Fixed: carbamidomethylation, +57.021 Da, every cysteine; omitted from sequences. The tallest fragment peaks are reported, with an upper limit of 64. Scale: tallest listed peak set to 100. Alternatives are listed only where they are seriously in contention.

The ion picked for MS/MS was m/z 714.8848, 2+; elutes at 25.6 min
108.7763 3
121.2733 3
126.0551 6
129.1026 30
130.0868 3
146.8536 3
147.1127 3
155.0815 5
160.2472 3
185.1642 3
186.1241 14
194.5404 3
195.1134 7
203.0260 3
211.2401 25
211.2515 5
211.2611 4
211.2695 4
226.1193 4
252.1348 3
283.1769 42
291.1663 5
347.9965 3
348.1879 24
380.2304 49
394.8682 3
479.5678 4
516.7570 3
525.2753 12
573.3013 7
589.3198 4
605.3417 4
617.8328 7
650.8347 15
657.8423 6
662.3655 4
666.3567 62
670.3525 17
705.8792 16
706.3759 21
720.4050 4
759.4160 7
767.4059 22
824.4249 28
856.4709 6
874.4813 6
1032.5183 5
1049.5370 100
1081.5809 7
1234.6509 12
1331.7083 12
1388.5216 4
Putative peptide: PPGKPQGPPPQGGSK (confidence 99%)
Modified residues: none
Molecular formula: C63H101N19O19
Error: +2.1 ppm
Bond coverage: 11 of 14
Neutral mass: 1427.755 Da
Residues the ladder does not order: P5-Q6, P10-Q11, G13-S14
Ion assignments: 147.1127 [y1 +K], 291.1663 [y3 +GS], 348.1879 [y4 +G], 573.3013 [y6 +PQ], 670.3525 [y7 +P], 767.4059 [y8 +P], 824.4249 [y9 +G], 1049.5370 [y11 +PQ], 525.2753 [y11^2], 589.3198 [y12^2 +K], 1234.6509 [y13 +G], 617.8328 [y13^2], 1331.7083 [y14 +P], 666.3567 [y14^2], 195.1134 [b2 +PP], 252.1348 [b3 +G], 380.2304 [b4 +K], 605.3417 [b6 +PQ], 662.3655 [b7 +G], 759.4160 [b8 +P], 856.4709 [b9 +P], 1081.5809 [b11 +PQ], 129.1026 [y1-18], 130.0868 [y1-17], 1032.5183 [y11-17], 516.7570 [y11-17^2], 657.8423 [y14-17^2], 705.8792 [precursor-18^2], 706.3759 [precursor-17^2], 155.0815 [PG internal], 186.1241 [GK internal], 226.1193 [PQ internal], 283.1769 [PGK internal]

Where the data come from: Species sampled: Homo sapiens. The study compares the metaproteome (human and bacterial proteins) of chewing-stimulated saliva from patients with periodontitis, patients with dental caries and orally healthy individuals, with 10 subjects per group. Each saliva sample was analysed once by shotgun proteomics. Experimental condition: material: stimulated saliva; extract: LysC and trypsin digest; method: nano-LC C18 reversed phase, Q Exactive HF, top12 DDA HCD. The peptide ions were fragmented by HCD.